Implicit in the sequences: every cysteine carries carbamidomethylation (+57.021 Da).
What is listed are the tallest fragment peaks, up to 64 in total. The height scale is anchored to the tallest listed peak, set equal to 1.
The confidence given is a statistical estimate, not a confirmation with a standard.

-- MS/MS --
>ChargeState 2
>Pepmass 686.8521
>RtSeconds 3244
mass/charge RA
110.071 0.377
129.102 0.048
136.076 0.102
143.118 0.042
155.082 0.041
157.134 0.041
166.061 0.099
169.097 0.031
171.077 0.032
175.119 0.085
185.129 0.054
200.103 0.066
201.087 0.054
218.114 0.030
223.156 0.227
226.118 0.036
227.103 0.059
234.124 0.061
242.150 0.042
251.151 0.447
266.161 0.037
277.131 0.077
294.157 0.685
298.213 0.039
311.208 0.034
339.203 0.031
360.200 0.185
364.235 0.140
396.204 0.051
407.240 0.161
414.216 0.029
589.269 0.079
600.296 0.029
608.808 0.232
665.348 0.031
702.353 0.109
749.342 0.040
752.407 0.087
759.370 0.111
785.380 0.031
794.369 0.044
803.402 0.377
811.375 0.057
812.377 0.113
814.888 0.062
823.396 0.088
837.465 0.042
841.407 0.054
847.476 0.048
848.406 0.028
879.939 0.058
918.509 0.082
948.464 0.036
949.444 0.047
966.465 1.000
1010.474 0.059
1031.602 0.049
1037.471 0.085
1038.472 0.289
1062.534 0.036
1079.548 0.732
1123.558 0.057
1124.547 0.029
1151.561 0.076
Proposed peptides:
  (carb)-IHLYTLNDNAR (highly likely)
PTMs: carbamylation on the N-terminus
Chemical formula: C59H93N19O19
Precursor error: +0.1 ppm
Intensity explained: 64%
Backbone bonds with an ion: 8 of 10
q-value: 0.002
Source protein: Fibronectin (Fn1, P11276)
Protein's organism: Mus musculus
Neutral mass: 1371.690 Da
Residues the ladder does not order: N7-D8, N9-A10
Fragment ions: imm. H at 110.071, a(1)+ at 129.102, imm. Y at 136.076, y(1)+ at 175.119, int. HL-CO at 223.156, int. HL at 251.151, a(2)+ at 266.161, b(2)+ at 294.157, y(3)+ at 360.200, b(3)+ at 407.240, int. HLY at 414.216, y(5)+ at 589.269, y(10)-NH3++ at 600.296, y(10)++ at 608.808, y(6)+ at 702.353, y(7)+ at 803.402, y(8)-NH3+ at 949.444, y(8)+ at 966.465, y(9)+ at 1079.548

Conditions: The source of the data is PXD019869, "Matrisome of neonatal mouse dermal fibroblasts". Organism(s): Mus musculus. Recorded for this sample: material: extracellular matrix deposited by neonatal dermal fibroblasts; genotype: wild type; extract: decellularized matrix, urea solubilized, deglycosylated, Lys-C/trypsin digest. Proteins were cut into peptides with trypsin. The mass spectrometer used for acquisition was LTQ Orbitrap Velos.